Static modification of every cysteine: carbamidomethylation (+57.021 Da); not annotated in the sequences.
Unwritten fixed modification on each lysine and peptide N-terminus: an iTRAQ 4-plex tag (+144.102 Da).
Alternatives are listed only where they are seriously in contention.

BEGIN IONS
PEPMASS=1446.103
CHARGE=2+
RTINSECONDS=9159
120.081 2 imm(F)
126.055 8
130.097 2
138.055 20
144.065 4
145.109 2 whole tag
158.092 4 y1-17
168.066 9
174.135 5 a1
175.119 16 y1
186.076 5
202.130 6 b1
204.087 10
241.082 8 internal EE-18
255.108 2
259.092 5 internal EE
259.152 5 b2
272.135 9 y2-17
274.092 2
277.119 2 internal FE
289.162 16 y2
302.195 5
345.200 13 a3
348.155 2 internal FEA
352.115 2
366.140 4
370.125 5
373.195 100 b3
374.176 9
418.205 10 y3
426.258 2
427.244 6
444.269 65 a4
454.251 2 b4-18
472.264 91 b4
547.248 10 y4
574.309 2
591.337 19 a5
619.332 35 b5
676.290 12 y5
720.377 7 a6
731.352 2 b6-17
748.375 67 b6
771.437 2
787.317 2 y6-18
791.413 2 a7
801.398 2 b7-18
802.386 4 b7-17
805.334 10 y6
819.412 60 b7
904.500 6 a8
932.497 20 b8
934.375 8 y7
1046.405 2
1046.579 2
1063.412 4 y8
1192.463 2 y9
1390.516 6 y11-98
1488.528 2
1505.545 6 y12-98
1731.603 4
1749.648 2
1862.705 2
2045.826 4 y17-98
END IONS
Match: GGNVFEALIQDDS[+79.9663]EEEEEEEENR
Estimated probability: 99%
Modifications: phosphorylation on S13; Explained intensity: 85%; Backbone bonds with an ion: 17 of 22; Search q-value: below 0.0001; Taxon: Mus musculus; Measured neutral mass: 2890.191 Da; Order not shown by the fragments: I9-E14

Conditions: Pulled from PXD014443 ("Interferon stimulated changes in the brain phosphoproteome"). The origin of the sample is Mus musculus. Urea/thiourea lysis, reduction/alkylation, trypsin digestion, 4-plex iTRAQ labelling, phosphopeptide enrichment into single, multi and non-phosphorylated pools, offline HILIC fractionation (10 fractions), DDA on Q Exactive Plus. Proteins were proteolysed with trypsin.